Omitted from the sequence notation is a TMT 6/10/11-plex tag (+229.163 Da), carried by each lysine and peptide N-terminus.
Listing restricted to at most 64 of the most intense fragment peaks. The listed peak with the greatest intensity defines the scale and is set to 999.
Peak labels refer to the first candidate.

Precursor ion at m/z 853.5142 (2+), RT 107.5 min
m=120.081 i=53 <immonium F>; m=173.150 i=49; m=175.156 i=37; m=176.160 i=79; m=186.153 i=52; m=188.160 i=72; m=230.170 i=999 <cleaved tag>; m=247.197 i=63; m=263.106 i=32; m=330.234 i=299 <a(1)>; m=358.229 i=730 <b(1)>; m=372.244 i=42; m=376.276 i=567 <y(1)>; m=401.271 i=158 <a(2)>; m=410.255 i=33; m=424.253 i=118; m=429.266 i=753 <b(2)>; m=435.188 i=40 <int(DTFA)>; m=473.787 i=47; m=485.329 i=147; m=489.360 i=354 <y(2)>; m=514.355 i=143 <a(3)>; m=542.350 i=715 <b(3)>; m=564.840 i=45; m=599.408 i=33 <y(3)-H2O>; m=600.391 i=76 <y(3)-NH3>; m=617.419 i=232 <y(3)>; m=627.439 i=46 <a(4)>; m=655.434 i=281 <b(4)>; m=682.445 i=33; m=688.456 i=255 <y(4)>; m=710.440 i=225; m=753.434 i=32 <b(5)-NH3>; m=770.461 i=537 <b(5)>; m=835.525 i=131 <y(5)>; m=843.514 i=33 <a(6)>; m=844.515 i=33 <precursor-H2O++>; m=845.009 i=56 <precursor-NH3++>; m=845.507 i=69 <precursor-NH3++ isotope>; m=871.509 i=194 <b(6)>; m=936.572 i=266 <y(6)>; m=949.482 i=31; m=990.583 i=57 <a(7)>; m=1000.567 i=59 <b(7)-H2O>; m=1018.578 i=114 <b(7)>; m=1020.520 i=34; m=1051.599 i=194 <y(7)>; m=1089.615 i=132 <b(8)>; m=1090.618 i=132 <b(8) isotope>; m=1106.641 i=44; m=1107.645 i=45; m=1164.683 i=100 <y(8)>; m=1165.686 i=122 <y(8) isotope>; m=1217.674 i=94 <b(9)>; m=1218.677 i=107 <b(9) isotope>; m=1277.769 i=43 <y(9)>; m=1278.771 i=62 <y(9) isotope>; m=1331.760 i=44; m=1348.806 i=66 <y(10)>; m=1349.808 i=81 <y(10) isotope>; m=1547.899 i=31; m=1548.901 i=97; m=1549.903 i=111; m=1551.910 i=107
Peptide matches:
1) QALIDTFAQLK: almost certain
PTMs: only the fixed ones
Chemical formula: C73[13C]8H134N16[15N]2O21
Calculated mass: 1705.0180 Da
Mass error: -2.4 ppm
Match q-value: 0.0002
Source protein: GM04645p (Ugt302C1, Q9VGT3)
Location: 312-322
Order not fixed by the main ion series: none

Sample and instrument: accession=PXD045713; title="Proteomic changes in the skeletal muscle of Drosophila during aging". Sample organism: Drosophila melanogaster. The proteins had been digested by trypsin. Run on Orbitrap Fusion, fragmented with HCD.